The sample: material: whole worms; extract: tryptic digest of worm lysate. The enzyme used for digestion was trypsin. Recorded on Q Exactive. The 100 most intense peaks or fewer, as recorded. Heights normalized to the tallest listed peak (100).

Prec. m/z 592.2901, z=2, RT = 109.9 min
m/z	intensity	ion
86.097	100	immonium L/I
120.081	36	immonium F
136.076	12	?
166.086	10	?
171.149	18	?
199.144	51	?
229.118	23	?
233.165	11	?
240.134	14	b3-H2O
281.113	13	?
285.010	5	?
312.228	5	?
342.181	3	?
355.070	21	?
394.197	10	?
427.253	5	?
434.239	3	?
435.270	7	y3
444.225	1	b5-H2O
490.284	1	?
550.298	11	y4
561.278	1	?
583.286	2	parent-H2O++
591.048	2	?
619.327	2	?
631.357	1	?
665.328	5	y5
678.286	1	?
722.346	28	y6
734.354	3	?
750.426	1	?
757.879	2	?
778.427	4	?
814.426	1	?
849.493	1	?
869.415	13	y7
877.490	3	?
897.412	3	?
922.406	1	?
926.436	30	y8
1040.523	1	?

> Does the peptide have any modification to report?
No, none.

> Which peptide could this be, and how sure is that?
GSLGFGDDFIR
Confidence: very strong
Other contenders: none

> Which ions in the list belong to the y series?
y3, y4, y5, y6, y7 and y8.